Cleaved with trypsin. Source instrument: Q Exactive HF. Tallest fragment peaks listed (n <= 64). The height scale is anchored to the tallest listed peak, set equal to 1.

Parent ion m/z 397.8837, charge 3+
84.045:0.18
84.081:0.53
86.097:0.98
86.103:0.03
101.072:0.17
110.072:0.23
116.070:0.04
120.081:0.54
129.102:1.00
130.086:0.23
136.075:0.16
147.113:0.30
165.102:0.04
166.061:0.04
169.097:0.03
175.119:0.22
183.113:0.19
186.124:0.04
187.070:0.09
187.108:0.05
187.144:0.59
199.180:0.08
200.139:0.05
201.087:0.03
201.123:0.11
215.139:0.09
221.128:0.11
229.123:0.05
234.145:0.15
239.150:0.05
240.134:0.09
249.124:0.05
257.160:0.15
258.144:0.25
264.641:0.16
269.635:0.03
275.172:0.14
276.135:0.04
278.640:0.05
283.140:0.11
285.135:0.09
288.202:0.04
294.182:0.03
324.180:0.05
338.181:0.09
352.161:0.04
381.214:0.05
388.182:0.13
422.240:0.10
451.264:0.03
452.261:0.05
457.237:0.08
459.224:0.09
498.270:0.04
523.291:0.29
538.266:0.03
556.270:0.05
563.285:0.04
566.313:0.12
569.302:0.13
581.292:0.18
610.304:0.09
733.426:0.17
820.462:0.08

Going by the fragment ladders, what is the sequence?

The neutral mass is 1190.629 Da for the 3+ precursor at m/z 397.8837.

y ladder, starting at 19.018 for water plus a proton, read from the C-terminus:
y1 147.113: +128.095 = K
y2 275.172: +128.059 = Q
y3 422.240: +147.068 = F
y4 523.291: +101.051 = T
y6 733.426: +210.135 = a gap (could be L/I + P, in either order)
y7 820.462: +87.036 = S
Beyond the last y ion, up to the whole peptide (MH+): 371.17 = a stretch that the mass alone does not identify

b ladder, starting at 1.007 for a proton, read from the N-terminus:
b 187.070: +186.063 = a gap (could be W, or A + D, or E + G, in either order)
b 459.224: +272.154 = a stretch that the mass alone does not identify
b 556.270: +97.046 = P

b 187.070 plus y 820.462 differs from the neutral mass plus two protons by 185.11 = a gap (could be G + K, in either order)
b 556.270 plus y 523.291 differs from the neutral mass plus two protons by 113.08 = L/I

Partial sequence: <gap 186.063><gap 185.11>SPLTFQK. Read L as L or I.

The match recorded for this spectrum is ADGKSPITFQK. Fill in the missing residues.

186.063: AD, 186.064 by calculation
185.11: GK, 185.116 by calculation
Its calculated mass is 1190.630 Da, and the precursor gives 1190.629.

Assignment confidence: secure, 99%
Annotation: y1 (147.113), y2 (275.172), y3 (422.240), y4 (523.291), y6 (733.426), y7 (820.462), b2 (187.070), b5 (459.224), b6 (556.270), b6++ (278.640), y1-H2O (129.102), y1-NH3 (130.086), y2-H2O (257.160), y2-NH3 (258.144), b6-H2O (538.266), b6-H2O++ (269.635), int(DGKS) (388.182), Q-NH3 immonium (84.045), K-NH3 immonium (84.081), L/I immonium (86.097), Q immonium (101.072), F immonium (120.081)